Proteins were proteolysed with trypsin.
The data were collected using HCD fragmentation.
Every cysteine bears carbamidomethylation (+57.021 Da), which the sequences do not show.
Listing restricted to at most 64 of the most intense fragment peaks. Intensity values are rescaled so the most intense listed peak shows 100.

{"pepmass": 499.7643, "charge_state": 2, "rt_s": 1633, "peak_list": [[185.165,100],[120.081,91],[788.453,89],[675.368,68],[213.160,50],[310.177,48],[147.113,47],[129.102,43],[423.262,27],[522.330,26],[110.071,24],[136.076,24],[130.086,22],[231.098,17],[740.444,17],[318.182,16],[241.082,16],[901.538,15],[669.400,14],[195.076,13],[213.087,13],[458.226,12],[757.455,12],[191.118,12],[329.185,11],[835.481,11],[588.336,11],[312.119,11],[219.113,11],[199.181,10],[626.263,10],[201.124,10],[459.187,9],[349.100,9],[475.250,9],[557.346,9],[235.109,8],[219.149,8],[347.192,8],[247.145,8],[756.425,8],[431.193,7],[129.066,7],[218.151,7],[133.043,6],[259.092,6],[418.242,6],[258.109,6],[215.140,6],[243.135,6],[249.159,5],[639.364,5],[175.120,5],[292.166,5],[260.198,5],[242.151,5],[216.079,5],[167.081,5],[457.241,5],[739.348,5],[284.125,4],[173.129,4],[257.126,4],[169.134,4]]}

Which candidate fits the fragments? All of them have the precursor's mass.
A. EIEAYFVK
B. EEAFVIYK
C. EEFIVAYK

It's B: EEAFVIYK. b and y ions matched: 2 for A, 7 for B and 4 for C.

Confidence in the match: firm, 99%
Labelled peaks: [(147.11, "y1"), (310.18, "y2"), (423.26, "y3"), (522.33, "y4"), (669.40, "y5"), (740.44, "y6"), (259.09, "b2"), (129.10, "y1-H2O"), (130.09, "y1-NH3"), (292.17, "y2-H2O"), (241.08, "b2-H2O"), (312.12, "b3-H2O"), (459.19, "b4-H2O"), (231.10, "a2"), (318.18, "AFV internal"), (120.08, "imm F"), (136.08, "imm Y")]